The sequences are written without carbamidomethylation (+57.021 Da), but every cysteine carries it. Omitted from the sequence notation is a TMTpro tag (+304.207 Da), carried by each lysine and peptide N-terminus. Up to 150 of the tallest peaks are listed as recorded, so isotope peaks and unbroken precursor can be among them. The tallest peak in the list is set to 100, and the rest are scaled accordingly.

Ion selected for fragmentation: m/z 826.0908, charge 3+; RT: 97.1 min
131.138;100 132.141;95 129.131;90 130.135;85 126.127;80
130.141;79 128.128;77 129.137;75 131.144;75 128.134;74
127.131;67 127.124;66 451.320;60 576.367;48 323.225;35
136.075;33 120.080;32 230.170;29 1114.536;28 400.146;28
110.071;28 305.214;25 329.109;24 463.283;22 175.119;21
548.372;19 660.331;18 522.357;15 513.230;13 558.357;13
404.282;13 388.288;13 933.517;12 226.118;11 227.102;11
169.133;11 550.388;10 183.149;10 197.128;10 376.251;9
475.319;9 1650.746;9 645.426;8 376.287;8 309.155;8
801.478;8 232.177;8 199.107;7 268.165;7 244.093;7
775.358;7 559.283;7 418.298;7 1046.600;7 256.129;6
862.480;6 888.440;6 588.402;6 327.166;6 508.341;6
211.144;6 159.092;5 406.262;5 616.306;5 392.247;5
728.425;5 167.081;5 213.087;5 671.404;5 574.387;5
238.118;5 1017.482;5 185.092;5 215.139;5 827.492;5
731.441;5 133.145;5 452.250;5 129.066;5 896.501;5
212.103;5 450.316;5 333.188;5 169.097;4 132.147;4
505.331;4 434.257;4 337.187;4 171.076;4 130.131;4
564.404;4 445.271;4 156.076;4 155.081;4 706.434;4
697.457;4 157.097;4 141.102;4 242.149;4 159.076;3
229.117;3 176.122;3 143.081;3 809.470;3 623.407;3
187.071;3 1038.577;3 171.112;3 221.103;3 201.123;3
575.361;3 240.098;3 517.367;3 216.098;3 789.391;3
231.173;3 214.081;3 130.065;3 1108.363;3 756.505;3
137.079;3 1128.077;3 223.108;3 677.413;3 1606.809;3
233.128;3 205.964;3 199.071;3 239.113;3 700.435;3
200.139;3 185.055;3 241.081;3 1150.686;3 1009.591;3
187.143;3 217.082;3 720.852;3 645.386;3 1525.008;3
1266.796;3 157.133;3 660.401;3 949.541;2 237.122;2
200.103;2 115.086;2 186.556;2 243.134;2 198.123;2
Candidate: ASIPQTMTDLPELDTPESAR
Estimated confidence: 0.99
PTMs: only the fixed ones
Elemental formula: C99[13C]7H175N25[15N]2O38S
Monoisotopic mass: 2475.2488 Da
Precursor error: +0.7 ppm
Cleavages seen: 12 of 19
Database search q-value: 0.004
Termini: one end was not made by the enzyme
Assigned peaks: 126.127: reporter ion; 127.124: reporter ion; 127.131: reporter ion; 128.128: reporter ion; 128.134: reporter ion; 129.131: reporter ion; 129.137: reporter ion; 130.131: reporter ion; 130.135: reporter ion; 130.141: reporter ion; 131.138: reporter ion; 131.144: reporter ion; 132.141: reporter ion; 132.147: reporter ion; 133.145: reporter ion; 175.119: y1; 176.122: y1 iso1; 223.108: y4-NH3 2+; 305.214: whole tag; 309.155: internal PQT-H2O; 327.166: internal PQT; 333.188: y3; 376.251: b1; 445.271: b2-H2O; 463.283: b2; 548.372: a3; 558.357: b3-H2O; 559.283: y5; 576.367: b3; 660.331: y6; 775.358: y7; 801.478: b5; 888.440: y8; 1017.482: y9; 1114.536: y10

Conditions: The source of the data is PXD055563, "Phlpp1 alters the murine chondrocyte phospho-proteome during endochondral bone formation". The biological material was derived from Mus musculus. Sample details: material: chondrocytes; extract: total protein (unenriched); fraction: 07. Digestion protease: trypsin. Recorded on Orbitrap Fusion Lumos.